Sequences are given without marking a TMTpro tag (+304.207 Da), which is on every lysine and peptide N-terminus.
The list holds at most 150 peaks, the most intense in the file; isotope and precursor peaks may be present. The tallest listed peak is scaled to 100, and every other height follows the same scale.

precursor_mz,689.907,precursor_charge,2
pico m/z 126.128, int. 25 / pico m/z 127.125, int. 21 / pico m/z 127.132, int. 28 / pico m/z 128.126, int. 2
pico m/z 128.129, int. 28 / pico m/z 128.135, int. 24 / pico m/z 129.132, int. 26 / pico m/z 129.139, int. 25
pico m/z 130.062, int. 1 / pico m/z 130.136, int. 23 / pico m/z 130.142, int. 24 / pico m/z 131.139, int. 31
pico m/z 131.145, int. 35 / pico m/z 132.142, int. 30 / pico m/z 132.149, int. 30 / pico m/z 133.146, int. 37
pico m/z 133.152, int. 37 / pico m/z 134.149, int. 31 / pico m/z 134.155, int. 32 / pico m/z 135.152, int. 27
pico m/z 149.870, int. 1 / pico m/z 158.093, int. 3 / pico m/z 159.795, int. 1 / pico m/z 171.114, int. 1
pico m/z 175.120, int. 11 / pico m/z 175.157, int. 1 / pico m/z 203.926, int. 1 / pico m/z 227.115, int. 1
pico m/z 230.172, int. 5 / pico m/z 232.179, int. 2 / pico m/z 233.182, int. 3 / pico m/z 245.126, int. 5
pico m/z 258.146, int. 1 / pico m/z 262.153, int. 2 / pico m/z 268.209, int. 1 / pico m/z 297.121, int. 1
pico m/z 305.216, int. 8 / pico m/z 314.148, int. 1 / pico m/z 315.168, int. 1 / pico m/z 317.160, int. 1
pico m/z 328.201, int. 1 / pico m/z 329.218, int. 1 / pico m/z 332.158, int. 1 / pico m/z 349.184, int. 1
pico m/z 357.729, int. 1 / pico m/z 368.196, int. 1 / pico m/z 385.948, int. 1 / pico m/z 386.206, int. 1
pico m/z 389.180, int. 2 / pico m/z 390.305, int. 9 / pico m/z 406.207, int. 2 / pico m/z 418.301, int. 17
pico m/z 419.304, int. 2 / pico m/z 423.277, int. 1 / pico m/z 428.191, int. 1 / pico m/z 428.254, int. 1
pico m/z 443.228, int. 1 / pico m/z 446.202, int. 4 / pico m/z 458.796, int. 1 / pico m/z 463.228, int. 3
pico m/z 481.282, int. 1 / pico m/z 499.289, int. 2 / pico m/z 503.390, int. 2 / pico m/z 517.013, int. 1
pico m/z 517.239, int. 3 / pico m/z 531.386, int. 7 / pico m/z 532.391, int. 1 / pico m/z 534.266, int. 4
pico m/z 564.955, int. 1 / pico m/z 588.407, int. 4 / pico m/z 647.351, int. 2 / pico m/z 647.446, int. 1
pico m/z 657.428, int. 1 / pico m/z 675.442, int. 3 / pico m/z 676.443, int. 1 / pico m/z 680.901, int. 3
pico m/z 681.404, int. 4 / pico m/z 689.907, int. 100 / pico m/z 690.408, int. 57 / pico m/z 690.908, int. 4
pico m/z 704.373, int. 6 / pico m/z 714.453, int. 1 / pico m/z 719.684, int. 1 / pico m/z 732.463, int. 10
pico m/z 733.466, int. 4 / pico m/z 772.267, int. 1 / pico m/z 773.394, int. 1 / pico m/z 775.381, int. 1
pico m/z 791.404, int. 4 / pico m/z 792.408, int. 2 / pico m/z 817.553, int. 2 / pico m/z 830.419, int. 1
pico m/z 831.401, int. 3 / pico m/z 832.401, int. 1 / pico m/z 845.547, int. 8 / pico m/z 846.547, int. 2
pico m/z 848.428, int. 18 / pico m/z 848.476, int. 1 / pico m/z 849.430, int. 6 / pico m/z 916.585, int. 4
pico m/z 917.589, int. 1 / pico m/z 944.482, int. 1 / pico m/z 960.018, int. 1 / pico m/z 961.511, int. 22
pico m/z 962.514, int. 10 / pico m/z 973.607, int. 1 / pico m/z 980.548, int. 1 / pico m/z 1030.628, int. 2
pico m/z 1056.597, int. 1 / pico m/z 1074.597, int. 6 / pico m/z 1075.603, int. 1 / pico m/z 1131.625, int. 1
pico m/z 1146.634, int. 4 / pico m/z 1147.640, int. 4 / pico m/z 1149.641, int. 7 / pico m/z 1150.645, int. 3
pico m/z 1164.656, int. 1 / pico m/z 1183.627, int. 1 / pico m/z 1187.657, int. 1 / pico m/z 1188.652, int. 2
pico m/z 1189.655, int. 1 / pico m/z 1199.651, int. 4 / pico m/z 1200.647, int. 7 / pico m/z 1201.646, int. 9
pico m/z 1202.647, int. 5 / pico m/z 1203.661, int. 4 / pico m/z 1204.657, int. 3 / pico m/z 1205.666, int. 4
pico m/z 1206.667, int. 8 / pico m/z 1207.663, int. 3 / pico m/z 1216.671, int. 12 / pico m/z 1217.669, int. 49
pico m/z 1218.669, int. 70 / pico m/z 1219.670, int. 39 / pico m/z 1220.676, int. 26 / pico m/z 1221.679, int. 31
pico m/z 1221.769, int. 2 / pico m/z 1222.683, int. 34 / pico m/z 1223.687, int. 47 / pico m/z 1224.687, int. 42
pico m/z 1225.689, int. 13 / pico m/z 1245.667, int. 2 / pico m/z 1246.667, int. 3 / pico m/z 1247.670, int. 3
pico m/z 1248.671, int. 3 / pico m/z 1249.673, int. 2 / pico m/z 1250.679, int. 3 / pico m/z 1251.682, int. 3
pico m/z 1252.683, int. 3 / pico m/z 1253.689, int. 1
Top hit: LLGSGLAGGSSR
Match probability: 99%
Modified residues: only the fixed ones | Chemical formula: C52[13C]7H104N16[15N]2O19 | Protein match: CLIP-associating protein 1 (Clasp1, Q80TV8) | Location: 692-703 | Taxon: Mus musculus | Neutral mass: 1377.799 Da
Labelled peaks: 126.128 tag reporter, 127.125 tag reporter, 127.132 tag reporter, 128.126 tag reporter, 128.129 tag reporter, 128.135 tag reporter, 129.132 tag reporter, 129.139 tag reporter, 130.136 tag reporter, 130.142 tag reporter, 131.139 tag reporter, 131.145 tag reporter, 132.142 tag reporter, 132.149 tag reporter, 133.146 tag reporter, 133.152 tag reporter, 134.149 tag reporter, 134.155 tag reporter, 135.152 tag reporter, 158.093 y1-NH3, 175.120 y1, 245.126 y2-NH3, 258.146 internal LGS, 262.153 y2, 305.216 whole tag, 315.168 internal LGSG, 332.158 y3-NH3, 349.184 y3, 389.180 y4-NH3, 390.305 a1, 406.207 y4, 418.301 b1, 419.304 b1 iso1, 446.202 y5-NH3, 463.228 y5, 503.390 a2, 517.239 y6-NH3, 531.386 b2, 532.391 b2 iso1, 534.266 y6, 588.407 b3, 647.351 y7, 647.446 a4, 657.428 b4-H2O, 675.442 b4, 676.443 b4 iso1, 680.901 precursor-H2O++, 681.404 precursor-H2O++ iso1, 689.907 precursor++, 690.408 precursor++ iso1, 690.908 precursor++ iso2, 704.373 y8, 714.453 b5-H2O, 732.463 b5, 733.466 b5 iso1, 773.394 y9-H2O, 791.404 y9, 792.408 y9 iso1, 817.553 a6, 830.419 y10-H2O, 831.401 y10-NH3, 832.401 y10-NH3 iso1, 845.547 b6, 846.547 b6 iso1, 848.428 y10, 849.430 y10 iso1, 916.585 b7, 917.589 b7 iso1, 944.482 y11-NH3, 961.511 y11, 962.514 y11 iso1, 973.607 b8, 1030.628 b9

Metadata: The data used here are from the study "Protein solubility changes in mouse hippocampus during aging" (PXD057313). Taxonomy: Mus musculus. Sample conditions: run type: fraction series; material: hippocampus; fraction: 11. Proteins were cut into peptides with trypsin. MS instrument: Orbitrap Exploris 480 | fragmentation: HCD.